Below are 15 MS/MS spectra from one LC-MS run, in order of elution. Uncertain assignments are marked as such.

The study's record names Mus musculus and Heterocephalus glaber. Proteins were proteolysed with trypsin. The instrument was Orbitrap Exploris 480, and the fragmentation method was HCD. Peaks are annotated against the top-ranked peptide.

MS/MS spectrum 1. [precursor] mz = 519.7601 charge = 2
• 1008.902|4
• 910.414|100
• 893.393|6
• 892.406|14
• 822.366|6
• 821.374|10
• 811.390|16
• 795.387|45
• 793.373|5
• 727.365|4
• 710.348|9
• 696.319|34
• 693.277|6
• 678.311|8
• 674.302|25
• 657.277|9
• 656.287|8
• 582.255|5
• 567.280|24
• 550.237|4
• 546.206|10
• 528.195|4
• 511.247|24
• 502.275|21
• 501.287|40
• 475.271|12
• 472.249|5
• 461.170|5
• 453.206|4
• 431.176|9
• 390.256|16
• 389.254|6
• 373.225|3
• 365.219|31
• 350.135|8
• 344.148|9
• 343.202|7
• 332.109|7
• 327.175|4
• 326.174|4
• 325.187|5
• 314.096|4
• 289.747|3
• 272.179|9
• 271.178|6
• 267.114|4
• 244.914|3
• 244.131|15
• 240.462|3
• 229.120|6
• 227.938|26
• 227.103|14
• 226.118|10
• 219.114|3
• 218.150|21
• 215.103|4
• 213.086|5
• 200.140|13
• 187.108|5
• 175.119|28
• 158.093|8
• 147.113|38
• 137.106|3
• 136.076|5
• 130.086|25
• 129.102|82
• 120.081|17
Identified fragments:
* 147.113 = y1
* 218.150 = y2
* 365.219 = y3
* 567.280 = y5
* 696.319 = y6
* 795.387 = y7
* 910.414 = y8
* 244.131 = b2
* 343.202 = b3
* 472.249 = b4
* 674.302 = b6
* 821.374 = b7
* 892.406 = b8
* 129.102 = y1-H2O
* 130.086 = y1-NH3
* 200.140 = y2-H2O
* 678.311 = y6-H2O
* 893.393 = y8-NH3
* 226.118 = b2-H2O
* 227.103 = b2-NH3
* 325.187 = b3-H2O
* 326.174 = b3-NH3
* 656.287 = b6-H2O
* 657.277 = b6-NH3
* 793.373 = a7
* 511.247 = precursor-NH3^2
* 187.108 = int. DV-CO
* 215.103 = int. DV
* 219.114 = int. FA
* 229.120 = int. VE
* 332.109 = int. ESD
* 344.148 = int. DVE
* 350.135 = int. SDF
* 431.176 = int. DVES
* 120.081 = imm F
Rank 1: KDVESDFAK
Match confidence: 0.99
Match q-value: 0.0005; Observed mass: 1037.506 Da; Residues the ladder does not order: S5-D6

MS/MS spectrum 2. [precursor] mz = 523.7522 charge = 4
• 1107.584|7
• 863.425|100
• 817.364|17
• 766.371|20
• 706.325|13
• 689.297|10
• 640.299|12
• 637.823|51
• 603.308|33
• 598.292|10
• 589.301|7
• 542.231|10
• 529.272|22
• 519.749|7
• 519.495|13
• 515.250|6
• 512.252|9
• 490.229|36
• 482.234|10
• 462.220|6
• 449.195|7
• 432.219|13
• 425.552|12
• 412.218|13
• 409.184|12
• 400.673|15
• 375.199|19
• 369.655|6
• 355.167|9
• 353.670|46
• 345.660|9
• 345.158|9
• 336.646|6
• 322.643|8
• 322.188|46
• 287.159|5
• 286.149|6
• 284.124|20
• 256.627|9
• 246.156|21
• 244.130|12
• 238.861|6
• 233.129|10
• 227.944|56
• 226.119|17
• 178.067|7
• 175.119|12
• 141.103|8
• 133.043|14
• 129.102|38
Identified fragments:
* 175.119 = y1
* 246.156 = y2
* 375.199 = y3
* 490.229 = y4
* 603.308 = y5
* 766.371 = y6
* 863.425 = y7
* 432.219 = y7^2
* 589.301 = y10^2
* 637.823 = y11^2
* 425.552 = y11^3
* 529.272 = b4
* 689.297 = b5
* 345.158 = b5^2
* 817.364 = b6
* 409.184 = b6^2
* 512.252 = b4-NH3
* 256.627 = b4-NH3^2
* 336.646 = b5-NH3^2
* 400.673 = b6-NH3^2
* 449.195 = b7-NH3^2
* 542.231 = b9-NH3^2
* 226.119 = int. QP
* 244.130 = int. DK
* 284.124 = int. PAD
* 286.149 = int. RE
* 412.218 = int. PADK
* 133.043 = imm C(cam)
* 345.660 = b5^2+i
Rank 1: KREDC(+57.02)QPADKPYIDEAR isolated at M+1
Match confidence: 0.90
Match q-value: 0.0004; Observed mass: 2090.980 Da (M+1 peak); Residues the ladder does not order: K1-D4, A8-K10

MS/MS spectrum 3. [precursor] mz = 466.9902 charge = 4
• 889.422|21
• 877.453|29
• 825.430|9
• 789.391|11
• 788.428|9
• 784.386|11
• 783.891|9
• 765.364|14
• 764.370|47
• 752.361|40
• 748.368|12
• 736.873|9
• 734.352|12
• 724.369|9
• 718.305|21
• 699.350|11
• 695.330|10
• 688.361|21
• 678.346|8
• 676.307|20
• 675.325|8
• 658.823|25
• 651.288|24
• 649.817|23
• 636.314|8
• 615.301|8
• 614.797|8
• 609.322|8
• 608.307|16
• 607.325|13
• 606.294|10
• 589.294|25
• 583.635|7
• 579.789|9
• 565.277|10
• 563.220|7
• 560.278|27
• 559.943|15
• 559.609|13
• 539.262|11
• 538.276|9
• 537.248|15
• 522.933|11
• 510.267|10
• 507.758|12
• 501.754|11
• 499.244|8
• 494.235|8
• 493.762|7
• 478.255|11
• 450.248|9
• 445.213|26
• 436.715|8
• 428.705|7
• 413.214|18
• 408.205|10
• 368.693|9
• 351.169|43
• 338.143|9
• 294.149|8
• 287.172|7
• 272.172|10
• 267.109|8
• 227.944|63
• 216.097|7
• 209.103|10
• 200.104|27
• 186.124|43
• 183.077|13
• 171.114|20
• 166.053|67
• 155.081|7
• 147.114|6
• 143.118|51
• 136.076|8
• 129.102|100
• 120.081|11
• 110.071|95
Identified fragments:
* 166.053 = y1
* 294.149 = y2
* 351.169 = y3
* 608.307 = y6
* 695.330 = y7
* 752.361 = y8
* 889.422 = y9
* 445.213 = y9^2
* 501.754 = y10^2
* 748.368 = y14^2
* 499.244 = y14^3
* 783.891 = y15^2
* 522.933 = y15^3
* 589.294 = y17^3
* 171.114 = b2
* 636.314 = b6
* 287.172 = y3-CH4SO
* 688.361 = y8-CH4SO
* 734.352 = y8-H2O
* 413.214 = y9-CH4SO^2
* 699.350 = b14-H2O^2
* 143.118 = a2
* 338.143 = int. AHE
* 494.235 = int. HENI
* 110.071 = imm H
* 784.386 = y15^2+i
Rank 1: VAQAHENIIHGSGTVGKM(+15.99)
Match confidence: 0.99
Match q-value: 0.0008; Observed mass: 1863.932 Da; Residues the ladder does not order: H5-E6, N7-I8, G13-V15

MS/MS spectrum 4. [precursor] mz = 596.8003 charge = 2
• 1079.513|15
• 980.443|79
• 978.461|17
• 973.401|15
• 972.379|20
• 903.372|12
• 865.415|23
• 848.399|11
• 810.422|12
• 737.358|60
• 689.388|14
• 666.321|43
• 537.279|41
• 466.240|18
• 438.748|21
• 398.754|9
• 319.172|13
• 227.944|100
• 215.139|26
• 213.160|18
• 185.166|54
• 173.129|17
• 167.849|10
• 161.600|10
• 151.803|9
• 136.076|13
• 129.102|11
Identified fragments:
* 319.172 = y3
* 466.240 = y4
* 537.279 = y5
* 666.321 = y6
* 737.358 = y7
* 865.415 = y8
* 980.443 = y9
* 1079.513 = y10
* 213.160 = b2
* 185.166 = a2
Rank 1: LVDQAEAFSGR
Match confidence: 0.99
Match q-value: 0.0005; Observed mass: 1191.586 Da; Residues the ladder does not order: S9-R11

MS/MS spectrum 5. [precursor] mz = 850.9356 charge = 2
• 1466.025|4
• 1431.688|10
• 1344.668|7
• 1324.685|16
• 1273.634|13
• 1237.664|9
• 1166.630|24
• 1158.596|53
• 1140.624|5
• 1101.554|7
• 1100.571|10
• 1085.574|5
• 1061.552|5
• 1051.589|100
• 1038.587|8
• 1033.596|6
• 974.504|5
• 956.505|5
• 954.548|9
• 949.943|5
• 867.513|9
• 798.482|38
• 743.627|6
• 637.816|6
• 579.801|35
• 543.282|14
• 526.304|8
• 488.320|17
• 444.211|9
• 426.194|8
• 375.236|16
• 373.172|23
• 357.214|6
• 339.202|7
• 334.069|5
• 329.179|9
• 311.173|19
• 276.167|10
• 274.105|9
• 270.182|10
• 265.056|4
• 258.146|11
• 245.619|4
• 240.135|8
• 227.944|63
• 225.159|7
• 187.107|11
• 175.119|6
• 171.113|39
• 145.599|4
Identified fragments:
* 175.119 = y1
* 276.167 = y2
* 375.236 = y3
* 488.320 = y4
* 798.482 = y7
* 1158.596 = y10
* 579.801 = y10^2
* 1273.634 = y11
* 1344.668 = y12
* 1431.688 = y13
* 171.113 = b2
* 270.182 = b3
* 357.214 = b4
* 543.282 = b6
* 339.202 = b4-H2O
* 240.135 = int. AVS-H2O
* 258.146 = int. AVS
* 274.105 = int. SAD
* 311.173 = int. PNV
* 373.172 = int. VSAD
Rank 1: VAVSADP(+15.99)SC(+57.02)PNVIVTR
Match confidence: 0.60
Other contenders: VAVSADPSC(+57.02)P(+15.99)NVIVTR (0.05); something unlisted (0.35)
The doubt is over which residue is modified.
Observed mass: 1699.857 Da

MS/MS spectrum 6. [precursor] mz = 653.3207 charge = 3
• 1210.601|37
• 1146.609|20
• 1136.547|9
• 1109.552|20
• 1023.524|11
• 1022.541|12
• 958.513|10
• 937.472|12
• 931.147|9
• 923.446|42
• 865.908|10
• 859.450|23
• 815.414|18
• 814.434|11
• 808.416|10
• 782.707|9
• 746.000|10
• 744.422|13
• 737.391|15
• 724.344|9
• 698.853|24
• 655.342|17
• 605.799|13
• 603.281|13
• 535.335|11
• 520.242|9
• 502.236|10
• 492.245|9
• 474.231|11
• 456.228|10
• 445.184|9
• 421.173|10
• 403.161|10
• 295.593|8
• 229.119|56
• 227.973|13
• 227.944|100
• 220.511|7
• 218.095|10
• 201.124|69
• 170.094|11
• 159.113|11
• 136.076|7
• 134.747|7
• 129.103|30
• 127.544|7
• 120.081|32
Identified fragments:
* 535.335 = y4
* 737.391 = y6
* 808.416 = y7
* 923.446 = y8
* 1109.552 = y10
* 1210.601 = y11
* 605.799 = y11^2
* 655.342 = y12^2
* 698.853 = y13^2
* 229.119 = b2
* 129.103 = y1-H2O
* 744.422 = y7-CH4SO
* 859.450 = y8-CH4SO
* 1146.609 = y11-CH4SO
* 201.124 = a2
* 421.173 = int. EGFS
* 120.081 = imm F
Rank 1: VEEGFSVTSVDASDKM(+15.99)LK
Match confidence: 0.99
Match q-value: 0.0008; Observed mass: 1956.940 Da; Residues the ladder does not order: V1-E2, E3-F5, S9-V10, S13-D14, K15-K18

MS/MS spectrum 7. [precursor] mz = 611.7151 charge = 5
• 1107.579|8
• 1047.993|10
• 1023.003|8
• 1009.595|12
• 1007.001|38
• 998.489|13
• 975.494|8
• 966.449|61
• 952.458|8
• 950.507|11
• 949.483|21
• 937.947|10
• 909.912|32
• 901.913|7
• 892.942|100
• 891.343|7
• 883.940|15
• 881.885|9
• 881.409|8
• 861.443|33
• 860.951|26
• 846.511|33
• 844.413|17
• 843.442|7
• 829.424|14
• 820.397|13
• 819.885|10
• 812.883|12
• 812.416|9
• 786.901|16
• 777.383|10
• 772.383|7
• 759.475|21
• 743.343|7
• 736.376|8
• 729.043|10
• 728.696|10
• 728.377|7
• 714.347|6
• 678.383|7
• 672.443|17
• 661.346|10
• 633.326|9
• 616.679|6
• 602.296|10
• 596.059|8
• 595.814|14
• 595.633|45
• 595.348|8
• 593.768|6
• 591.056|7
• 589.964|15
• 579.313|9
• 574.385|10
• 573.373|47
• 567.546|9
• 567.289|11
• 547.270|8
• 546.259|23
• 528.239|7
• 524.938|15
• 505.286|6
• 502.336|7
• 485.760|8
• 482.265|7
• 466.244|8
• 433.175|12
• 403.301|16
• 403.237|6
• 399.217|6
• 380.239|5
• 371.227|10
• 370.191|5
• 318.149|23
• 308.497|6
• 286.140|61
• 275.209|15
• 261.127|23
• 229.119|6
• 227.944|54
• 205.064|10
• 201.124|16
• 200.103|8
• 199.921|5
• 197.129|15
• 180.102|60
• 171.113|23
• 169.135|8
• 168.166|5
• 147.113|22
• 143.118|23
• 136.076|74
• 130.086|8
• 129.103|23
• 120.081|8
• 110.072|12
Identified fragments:
* 147.113 = y1
* 275.209 = y2
* 502.336 = y4
* 573.373 = y5
* 672.443 = y6
* 759.475 = y7
* 380.239 = y7^2
* 846.511 = y8
* 505.286 = y9^2
* 949.483 = y16^2
* 633.326 = y16^3
* 1007.001 = y17^2
* 171.113 = b2
* 843.442 = b8
* 901.913 = b16^2
* 966.449 = b17^2
* 1023.003 = b18^2
* 129.103 = y1-H2O
* 130.086 = y1-NH3
* 371.227 = y7-H2O^2
* 860.951 = y15-NH3^2
* 998.489 = y17-NH3^2
* 1047.993 = y18-NH3^2
* 143.118 = a2
* 110.072 = imm H
* 136.076 = imm Y
Rank 1: LGATVHTYVVDC(+57.02)SNREEIYSSVAQVKK isolated at M+1
Match confidence: 0.99
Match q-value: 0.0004; Observed mass: 3053.539 Da (M+1 peak); Residues the ladder does not order: L1-G2, A3-Y8, C12-E16, Q24-V25

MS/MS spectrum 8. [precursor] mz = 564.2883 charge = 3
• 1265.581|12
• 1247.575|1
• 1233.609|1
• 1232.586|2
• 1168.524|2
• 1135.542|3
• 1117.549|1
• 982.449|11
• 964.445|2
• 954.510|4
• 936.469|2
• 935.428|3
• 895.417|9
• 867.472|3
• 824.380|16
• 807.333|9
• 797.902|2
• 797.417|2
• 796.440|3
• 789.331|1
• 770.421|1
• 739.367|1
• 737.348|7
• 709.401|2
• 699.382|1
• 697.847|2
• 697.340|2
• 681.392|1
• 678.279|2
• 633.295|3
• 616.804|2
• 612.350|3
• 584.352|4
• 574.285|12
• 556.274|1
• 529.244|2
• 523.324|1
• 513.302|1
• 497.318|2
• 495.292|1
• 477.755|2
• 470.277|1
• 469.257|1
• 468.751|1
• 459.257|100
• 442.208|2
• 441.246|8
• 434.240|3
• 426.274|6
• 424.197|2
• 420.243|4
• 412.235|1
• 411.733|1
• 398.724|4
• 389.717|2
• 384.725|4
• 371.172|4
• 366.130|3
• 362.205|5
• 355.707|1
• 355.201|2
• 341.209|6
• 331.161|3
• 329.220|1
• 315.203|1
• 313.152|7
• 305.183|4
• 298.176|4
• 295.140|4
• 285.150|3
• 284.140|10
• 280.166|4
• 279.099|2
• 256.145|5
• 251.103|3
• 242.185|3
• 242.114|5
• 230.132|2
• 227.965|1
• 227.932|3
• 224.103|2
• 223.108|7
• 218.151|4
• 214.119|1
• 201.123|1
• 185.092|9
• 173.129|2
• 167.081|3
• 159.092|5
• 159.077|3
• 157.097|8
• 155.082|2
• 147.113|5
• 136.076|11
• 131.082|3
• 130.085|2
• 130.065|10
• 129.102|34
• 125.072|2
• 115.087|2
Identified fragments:
* 147.113 = y1
* 218.151 = y2
* 305.183 = y3
* 362.205 = y4
* 459.257 = y5
* 230.132 = y5^2
* 574.285 = y6
* 737.348 = y7
* 824.380 = y8
* 895.417 = y9
* 982.449 = y10
* 1168.524 = y11
* 1265.581 = y12
* 633.295 = y12^2
* 697.340 = y13^2
* 185.092 = b2
* 298.176 = b3
* 426.274 = b4
* 523.324 = b5
* 709.401 = b6
* 355.201 = b6^2
* 796.440 = b7
* 398.724 = b7^2
* 867.472 = b8
* 434.240 = b8^2
* 954.510 = b9
* 477.755 = b9^2
* 1232.586 = b11
* 616.804 = b11^2
* 129.102 = y1-H2O
* 130.085 = y1-NH3
* 201.123 = y2-NH3
* 441.246 = y5-H2O
* 556.274 = y6-H2O
* 964.445 = y10-H2O
* 1247.575 = y12-H2O
* 167.081 = b2-H2O
* 280.166 = b3-H2O
* 389.717 = b7-H2O^2
* 468.751 = b9-H2O^2
* 157.097 = a2
* 131.082 = int. SA-CO
* 155.082 = int. PG
* 159.077 = int. SA
* 223.108 = int. SY-CO
* 224.103 = int. PGS-H2O
* 242.114 = int. PGS
* 242.185 = int. LK
* 251.103 = int. SY
* 256.145 = int. PW-CO
* 279.099 = int. YD
* 284.140 = int. PW
* 313.152 = int. PGSA
* 329.220 = int. SLK
* 366.130 = int. SYD
* 371.172 = int. PWS
* 412.235 = int. KPW
* 442.208 = int. PWSA
* 529.244 = int. PWSAS
* 136.076 = imm Y
* 159.092 = imm W
* 469.257 = b9-H2O^2+i
* 697.847 = y13^2+i
Rank 1: PSLKPWSASYDPGSAK
Match confidence: 0.99
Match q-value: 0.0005; Observed mass: 1689.843 Da; Residues the ladder does not order: P1-S2

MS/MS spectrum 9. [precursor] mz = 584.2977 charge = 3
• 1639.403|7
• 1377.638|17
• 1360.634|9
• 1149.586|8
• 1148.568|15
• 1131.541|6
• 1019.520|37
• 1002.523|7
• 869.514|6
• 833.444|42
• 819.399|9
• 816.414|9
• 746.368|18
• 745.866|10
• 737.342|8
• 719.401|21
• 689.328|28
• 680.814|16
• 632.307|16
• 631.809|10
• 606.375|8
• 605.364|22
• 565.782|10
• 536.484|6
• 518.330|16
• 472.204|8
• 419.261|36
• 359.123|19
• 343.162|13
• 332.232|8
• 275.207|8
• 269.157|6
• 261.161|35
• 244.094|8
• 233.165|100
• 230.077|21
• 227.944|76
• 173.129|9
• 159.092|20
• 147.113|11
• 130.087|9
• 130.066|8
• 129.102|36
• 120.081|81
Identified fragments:
* 147.113 = y1
* 275.207 = y2
* 332.232 = y3
* 419.261 = y4
* 518.330 = y5
* 605.364 = y6
* 719.401 = y7
* 833.444 = y8
* 1019.520 = y9
* 1148.568 = y10
* 631.809 = y11^2
* 1377.638 = y12
* 689.328 = y12^2
* 745.866 = y13^2
* 819.399 = y14^2
* 261.161 = b2
* 129.102 = y1-H2O
* 130.087 = y1-NH3
* 816.414 = y8-NH3
* 1131.541 = y10-NH3
* 565.782 = y10-H2O^2
* 1360.634 = y12-NH3
* 680.814 = y12-NH3^2
* 737.342 = y13-NH3^2
* 233.165 = a2
* 230.077 = int. N(+0.98)N
* 244.094 = int. NE
* 343.162 = int. IN(+0.98)N
* 472.204 = int. IN(+0.98)NE
* 120.081 = imm F
* 159.092 = imm W
Rank 1: IFIN(+0.98)NEWNNSVSGKK
Match confidence: 0.65
Other contenders: IFINN(+0.98)EWNNSVSGKK (0.35)
The doubt is over which residue is modified.
Observed mass: 1749.871 Da

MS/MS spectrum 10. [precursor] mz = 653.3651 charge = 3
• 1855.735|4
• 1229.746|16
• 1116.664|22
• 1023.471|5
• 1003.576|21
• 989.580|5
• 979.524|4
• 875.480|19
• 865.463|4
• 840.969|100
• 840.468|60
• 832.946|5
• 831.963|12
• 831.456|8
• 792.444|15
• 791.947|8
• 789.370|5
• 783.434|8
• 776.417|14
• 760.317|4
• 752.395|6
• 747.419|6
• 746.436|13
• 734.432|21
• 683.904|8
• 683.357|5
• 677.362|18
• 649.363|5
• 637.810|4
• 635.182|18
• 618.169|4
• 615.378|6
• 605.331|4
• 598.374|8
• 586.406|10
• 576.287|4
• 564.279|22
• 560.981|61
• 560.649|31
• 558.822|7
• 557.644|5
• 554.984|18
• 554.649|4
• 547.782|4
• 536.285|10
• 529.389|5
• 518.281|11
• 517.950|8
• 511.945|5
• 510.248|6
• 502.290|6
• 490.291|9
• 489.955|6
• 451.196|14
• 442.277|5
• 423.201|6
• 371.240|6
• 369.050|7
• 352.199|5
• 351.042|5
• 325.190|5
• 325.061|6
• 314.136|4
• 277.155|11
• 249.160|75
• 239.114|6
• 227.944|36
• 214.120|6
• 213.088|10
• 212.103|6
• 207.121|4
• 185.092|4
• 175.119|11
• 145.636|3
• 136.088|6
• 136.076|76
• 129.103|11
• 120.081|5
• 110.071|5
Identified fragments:
* 529.389 = y4
* 586.406 = y5
* 746.436 = y6
* 875.480 = y7
* 1003.576 = y8
* 502.290 = y8^2
* 1116.664 = y9
* 1229.746 = y10
* 615.378 = y10^2
* 683.904 = y11^2
* 734.432 = y12^2
* 791.947 = y13^2
* 840.468 = y14^2
* 560.649 = y14^3
* 277.155 = b2
* 129.103 = y1-H2O
* 783.434 = y13-NH3^2
* 831.456 = y14-H2O^2
* 831.963 = y14-NH3^2
* 249.160 = a2
* 185.092 = int. PD-CO
* 213.088 = int. PD
* 239.114 = int. TH
* 314.136 = int. PDT
* 352.199 = int. THL
* 451.196 = int. PDTH
* 564.279 = int. PDTHL
* 677.362 = int. PDTHLL
* 110.071 = imm H
* 136.076 = imm Y
* 560.981 = y14^3+i
* 792.444 = y13^2+i
* 840.969 = y14^2+i
Rank 1: YLPDTHLLKEC(+57.02)GLLRK isolated at M+2
Match confidence: 0.99
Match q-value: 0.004; Observed mass: 1957.073 Da (M+2 peak); Residues the ladder does not order: Y1-L2, L13-K16

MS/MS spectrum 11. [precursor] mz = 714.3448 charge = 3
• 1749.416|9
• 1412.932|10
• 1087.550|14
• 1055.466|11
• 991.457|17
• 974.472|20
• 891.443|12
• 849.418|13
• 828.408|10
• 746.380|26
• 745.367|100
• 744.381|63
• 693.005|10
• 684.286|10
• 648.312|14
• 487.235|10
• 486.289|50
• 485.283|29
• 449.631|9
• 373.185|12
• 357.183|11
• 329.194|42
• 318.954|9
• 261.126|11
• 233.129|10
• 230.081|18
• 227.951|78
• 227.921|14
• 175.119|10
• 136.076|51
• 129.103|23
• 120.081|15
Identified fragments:
* 175.119 = y1
* 329.194 = y3
* 648.312 = y6
* 745.367 = y7
* 373.185 = y7^2
* 1055.466 = y9
* 828.408 = y14^2
* 357.183 = b6^2
* 487.235 = b8^2
* 849.418 = b14^2
* 233.129 = int. PY-CO
* 261.126 = int. PY
* 120.081 = imm F
* 136.076 = imm Y
Rank 1: NKENINPYIYM(+15.99)PFGN(+0.98)GPR
Match confidence: 0.98
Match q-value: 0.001; Observed mass: 2140.013 Da; Residues the ladder does not order: N1-N4, I5-N6, P7-Y8, Y10-M11, F13-G14, G16-P17

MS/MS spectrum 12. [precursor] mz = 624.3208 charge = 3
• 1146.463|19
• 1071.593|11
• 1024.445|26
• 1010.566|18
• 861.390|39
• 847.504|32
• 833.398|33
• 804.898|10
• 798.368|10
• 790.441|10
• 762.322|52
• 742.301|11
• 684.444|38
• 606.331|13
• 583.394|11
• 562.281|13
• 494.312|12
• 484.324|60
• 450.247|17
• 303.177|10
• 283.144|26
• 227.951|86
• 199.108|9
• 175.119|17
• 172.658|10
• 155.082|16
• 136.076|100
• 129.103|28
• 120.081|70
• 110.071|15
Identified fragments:
* 175.119 = y1
* 484.324 = y4
* 583.394 = y5
* 684.444 = y6
* 847.504 = y7
* 1010.566 = y8
* 762.322 = b6
* 861.390 = b7
* 1024.445 = b8
* 136.076 = imm Y
Rank 1: RGW(+3.99)DENVYYTVPLVR
Match confidence: 0.80
Other contenders: something unlisted (0.20)
Observed mass: 1869.941 Da

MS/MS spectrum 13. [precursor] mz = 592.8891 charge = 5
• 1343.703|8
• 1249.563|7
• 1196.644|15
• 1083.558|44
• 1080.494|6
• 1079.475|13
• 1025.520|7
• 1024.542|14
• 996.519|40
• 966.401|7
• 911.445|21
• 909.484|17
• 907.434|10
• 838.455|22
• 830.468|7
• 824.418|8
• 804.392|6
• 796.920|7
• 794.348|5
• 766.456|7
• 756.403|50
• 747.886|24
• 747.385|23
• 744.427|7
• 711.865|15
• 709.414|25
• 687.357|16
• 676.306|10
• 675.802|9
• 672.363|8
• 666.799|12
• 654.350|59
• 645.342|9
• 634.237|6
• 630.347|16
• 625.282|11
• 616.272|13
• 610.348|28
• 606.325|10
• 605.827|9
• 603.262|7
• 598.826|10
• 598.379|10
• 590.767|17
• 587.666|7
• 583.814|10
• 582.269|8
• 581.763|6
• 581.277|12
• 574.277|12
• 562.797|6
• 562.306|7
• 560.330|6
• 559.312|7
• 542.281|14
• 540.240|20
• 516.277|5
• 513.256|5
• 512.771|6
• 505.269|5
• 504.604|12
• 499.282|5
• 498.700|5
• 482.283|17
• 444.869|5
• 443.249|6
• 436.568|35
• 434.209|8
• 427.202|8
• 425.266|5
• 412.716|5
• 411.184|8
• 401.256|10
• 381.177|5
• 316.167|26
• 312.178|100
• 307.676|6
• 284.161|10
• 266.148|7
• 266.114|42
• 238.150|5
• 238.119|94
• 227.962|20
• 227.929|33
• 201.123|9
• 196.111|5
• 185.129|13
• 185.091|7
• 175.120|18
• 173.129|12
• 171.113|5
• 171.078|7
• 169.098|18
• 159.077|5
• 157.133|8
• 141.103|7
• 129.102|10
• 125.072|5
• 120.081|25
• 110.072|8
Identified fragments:
* 175.120 = y1
* 312.178 = y2
* 427.202 = y3
* 574.277 = y4
* 687.357 = y5
* 824.418 = y6
* 412.716 = y6^2
* 911.445 = y7
* 1024.542 = y8
* 512.771 = y8^2
* 562.306 = y9^2
* 605.827 = y10^2
* 654.350 = y11^2
* 436.568 = y11^3
* 711.865 = y12^2
* 747.385 = y13^2
* 796.920 = y14^2
* 185.129 = b2
* 794.348 = b7
* 907.434 = b8
* 1079.475 = b10
* 540.240 = b10^2
* 590.767 = b11^2
* 645.342 = y11-H2O^2
* 581.763 = b11-H2O^2
* 1249.563 = b12-H2O
* 625.282 = b12-H2O^2
* 675.802 = b13-H2O^2
* 157.133 = a2
* 284.161 = int. PSV
* 110.072 = imm H
* 120.081 = imm F
* 582.269 = b11-H2O^2+i
* 606.325 = y10^2+i
* 676.306 = b13-H2O^2+i
* 747.886 = y13^2+i
Rank 1: IAQNDHDLGDTSTVADPSVISHLFN(+0.98)HR
Match confidence: 0.99
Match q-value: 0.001; Observed mass: 2959.409 Da; Residues the ladder does not order: I1-A2, Q3-D7, G9-D10, S12-T13

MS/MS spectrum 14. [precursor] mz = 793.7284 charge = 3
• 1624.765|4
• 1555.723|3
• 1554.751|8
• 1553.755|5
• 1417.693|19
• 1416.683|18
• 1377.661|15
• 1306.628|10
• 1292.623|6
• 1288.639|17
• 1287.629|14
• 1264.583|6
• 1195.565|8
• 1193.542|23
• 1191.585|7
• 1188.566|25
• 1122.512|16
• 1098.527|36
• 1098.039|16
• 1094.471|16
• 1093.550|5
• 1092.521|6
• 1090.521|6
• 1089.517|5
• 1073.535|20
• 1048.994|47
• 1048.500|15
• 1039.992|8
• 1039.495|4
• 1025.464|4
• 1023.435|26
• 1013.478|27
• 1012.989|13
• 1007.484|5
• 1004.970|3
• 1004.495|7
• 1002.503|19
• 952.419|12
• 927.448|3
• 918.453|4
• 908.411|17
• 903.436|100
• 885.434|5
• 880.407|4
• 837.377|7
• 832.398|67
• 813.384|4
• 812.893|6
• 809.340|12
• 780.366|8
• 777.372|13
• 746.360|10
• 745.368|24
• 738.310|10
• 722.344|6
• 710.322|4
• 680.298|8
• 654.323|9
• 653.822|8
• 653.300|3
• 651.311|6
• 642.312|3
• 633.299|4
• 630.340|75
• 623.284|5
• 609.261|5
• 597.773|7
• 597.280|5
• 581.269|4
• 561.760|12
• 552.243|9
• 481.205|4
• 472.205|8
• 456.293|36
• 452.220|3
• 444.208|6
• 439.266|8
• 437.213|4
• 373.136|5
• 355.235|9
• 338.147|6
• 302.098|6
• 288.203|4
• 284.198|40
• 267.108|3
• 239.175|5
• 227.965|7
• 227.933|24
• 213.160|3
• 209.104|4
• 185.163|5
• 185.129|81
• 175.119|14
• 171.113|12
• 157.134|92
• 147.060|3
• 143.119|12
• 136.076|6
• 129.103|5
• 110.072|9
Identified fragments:
* 175.119 = y1
* 288.203 = y2
* 456.293 = y4
* 630.340 = y5
* 745.368 = y6
* 832.398 = y7
* 903.436 = y8
* 452.220 = y8^2
* 1002.503 = y9
* 1073.535 = y10
* 1188.566 = y11
* 1287.629 = y12
* 1416.683 = y13
* 1553.755 = y14
* 777.372 = y14^2
* 1624.765 = y15
* 812.893 = y15^2
* 1048.500 = y20^2
* 1098.039 = y21^2
* 185.129 = b2
* 284.198 = b3
* 355.235 = b4
* 1092.521 = b11
* 1191.585 = b12
* 1306.628 = b13
* 653.822 = b13^2
* 1377.661 = b14
* 439.266 = y4-NH3
* 885.434 = y8-H2O
* 1039.495 = y20-H2O^2
* 1039.992 = y20-NH3^2
* 1089.517 = y21-NH3^2
* 157.134 = a2
* 143.119 = int. VA-CO
* 171.113 = int. VA
* 185.163 = int. IV-CO
* 209.104 = int. AH
* 213.160 = int. IV
* 267.108 = int. HE
* 302.098 = int. GDE
* 338.147 = int. AHE
* 373.136 = int. AGDE
* 437.213 = int. EVAH
* 481.205 = int. HEVD
* 110.072 = imm H
* 654.323 = b13^2+i
* 1288.639 = y12+i
* 1417.693 = y13+i
* 1554.751 = y14+i
Rank 1: AIVAGDEVAHEVDAVASDC(+71.04)PALR
Match confidence: 0.90
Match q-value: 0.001; Observed mass: 2378.163 Da; Residues the ladder does not order: A1-I2, G5-V8, P20-A21

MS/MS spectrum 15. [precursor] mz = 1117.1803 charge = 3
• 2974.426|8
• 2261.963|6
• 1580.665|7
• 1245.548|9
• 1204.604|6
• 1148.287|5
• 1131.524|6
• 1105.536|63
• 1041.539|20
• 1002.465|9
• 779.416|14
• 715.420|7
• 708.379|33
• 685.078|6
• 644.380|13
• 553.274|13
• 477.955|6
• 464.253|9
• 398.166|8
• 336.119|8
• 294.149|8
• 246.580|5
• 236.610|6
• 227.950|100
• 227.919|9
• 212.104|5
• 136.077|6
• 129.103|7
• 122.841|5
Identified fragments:
* 294.149 = y2
* 464.253 = y4
* 708.379 = y6
* 779.416 = y7
* 1105.536 = y10
* 553.274 = y10^2
* 1204.604 = y11
* 1002.465 = b8
* 1245.548 = b10
* 1580.665 = b13
* 129.103 = y1-H2O
* 644.380 = y6-CH4SO
* 715.420 = y7-CH4SO
* 1041.539 = y10-CH4SO
* 212.104 = int. PN
* 336.119 = int. DYG
* 136.077 = imm Y
Rank 1: LKEQEC(+57.02)DVQDYGDLSFTDVPNDAPFGIM(+15.99)K isolated at M+2
Match confidence: 0.90
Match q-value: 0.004; Observed mass: 3348.519 Da (M+2 peak); Residues the ladder does not order: L1-V8, Q9-D10, Y11-D13, L14-D18, P20-D22, P24-F25, G26-I27, M28-K29